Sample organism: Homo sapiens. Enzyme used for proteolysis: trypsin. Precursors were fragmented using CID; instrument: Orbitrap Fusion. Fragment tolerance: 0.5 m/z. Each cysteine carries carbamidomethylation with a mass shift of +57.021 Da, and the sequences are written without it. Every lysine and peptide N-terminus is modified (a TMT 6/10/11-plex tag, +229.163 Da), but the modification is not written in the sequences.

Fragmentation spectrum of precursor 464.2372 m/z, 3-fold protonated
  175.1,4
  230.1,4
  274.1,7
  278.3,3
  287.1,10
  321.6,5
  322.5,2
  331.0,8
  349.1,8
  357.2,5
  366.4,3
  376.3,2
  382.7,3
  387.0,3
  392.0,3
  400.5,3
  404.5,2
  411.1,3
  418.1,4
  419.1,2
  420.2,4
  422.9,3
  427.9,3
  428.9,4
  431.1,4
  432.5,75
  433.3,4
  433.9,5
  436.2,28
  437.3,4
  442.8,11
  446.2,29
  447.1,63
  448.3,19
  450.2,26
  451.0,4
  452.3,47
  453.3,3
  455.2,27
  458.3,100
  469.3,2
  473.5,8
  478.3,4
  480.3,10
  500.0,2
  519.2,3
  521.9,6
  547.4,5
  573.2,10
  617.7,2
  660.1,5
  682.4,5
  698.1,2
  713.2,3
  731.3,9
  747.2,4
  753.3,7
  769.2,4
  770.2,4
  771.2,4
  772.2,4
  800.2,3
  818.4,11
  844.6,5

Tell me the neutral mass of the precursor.
1389.690 Da; that is (m/z − 1.00728) times 3.

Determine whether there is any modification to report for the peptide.
No, none.

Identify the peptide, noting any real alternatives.
YGPPSSHSSSR (99%)

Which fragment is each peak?
| m/z | ion |
|---|---|
| 175.1 | y1 |
| 287.1 | y5^2+ |
| 331.0 | y6^2+ |
| 349.1 | y3 |
| 418.1 | y4-18 |
| 436.2 | y4 |
| 437.3 | y4 13C |
| 450.2 | b2 |
| 451.0 | b2 13C |
| 458.3 | precursor-18^3+ |
| 478.3 | b7^2+ |
| 519.2 | a3 |
| 573.2 | y5 |
| 731.3 | b5 |
| 747.2 | y7 |
| 818.4 | b6 |

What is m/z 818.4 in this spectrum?
Assignment for m/z 818.4: b6, i.e. the first 6 residues (YGPPSS), charge 1+.